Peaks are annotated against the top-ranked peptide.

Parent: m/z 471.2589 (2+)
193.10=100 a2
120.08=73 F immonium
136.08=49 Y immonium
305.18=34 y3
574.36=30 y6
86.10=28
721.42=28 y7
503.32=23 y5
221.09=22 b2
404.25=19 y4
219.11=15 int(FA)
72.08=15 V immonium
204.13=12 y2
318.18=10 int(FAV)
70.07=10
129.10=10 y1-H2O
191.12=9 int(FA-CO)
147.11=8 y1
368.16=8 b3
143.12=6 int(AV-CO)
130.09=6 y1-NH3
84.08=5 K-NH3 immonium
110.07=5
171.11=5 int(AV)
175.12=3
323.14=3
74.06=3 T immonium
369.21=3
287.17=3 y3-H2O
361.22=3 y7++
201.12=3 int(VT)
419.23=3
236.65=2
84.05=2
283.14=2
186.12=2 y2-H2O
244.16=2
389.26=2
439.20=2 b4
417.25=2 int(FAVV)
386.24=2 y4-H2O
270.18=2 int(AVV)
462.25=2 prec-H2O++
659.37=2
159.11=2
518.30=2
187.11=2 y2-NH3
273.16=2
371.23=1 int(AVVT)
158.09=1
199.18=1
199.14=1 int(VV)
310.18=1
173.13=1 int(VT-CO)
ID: GYFAVVTGK
Estimated confidence: very strong
Modifications: none
Formula: C45H68N10O12
Calculated monoisotopic mass: 940.5018 Da
Error: +1.5 ppm
Explained intensity: 87%
Observed mass: 940.503 Da

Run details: Sample source (organism): Homo sapiens. Sample conditions: run type: fraction series; strain: Hep3B; material: cells; health: hepatocellular carcinoma; method: Q Exactive, data-dependent LC-MS/MS; fraction: fraction 9. Ion dissociation was performed by HCD.